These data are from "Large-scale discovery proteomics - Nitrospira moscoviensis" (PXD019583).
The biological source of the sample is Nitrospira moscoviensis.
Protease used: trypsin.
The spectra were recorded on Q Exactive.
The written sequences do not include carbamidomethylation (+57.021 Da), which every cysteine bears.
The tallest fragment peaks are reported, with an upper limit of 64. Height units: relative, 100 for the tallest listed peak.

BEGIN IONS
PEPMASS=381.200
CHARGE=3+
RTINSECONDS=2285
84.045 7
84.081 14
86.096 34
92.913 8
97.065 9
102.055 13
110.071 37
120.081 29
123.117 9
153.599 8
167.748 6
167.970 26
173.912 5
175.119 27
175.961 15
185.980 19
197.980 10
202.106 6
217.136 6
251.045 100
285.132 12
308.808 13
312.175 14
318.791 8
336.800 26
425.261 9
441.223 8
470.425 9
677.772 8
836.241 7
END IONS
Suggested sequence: HFGVEFIHR (confidence 0.99)
PTMs: none
Elemental formula: C54H76N16O12
Monoisotopic mass: 1140.5829 Da
Matched intensity: 38%
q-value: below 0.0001
Protein: Response regulatory domain-containing protein (NITMOv2_0528, A0A0K2G7Y6)
Species: Nitrospira moscoviensis
Fragment matches:
- 110.07: H immonium
- 86.10: L/I immonium
- 120.08: F immonium
- 175.12: y1
- 312.18: y2
- 102.06: E immonium
- 285.13: b2
- 425.26: y3
- 441.22: b4
- 84.05: E-18 immonium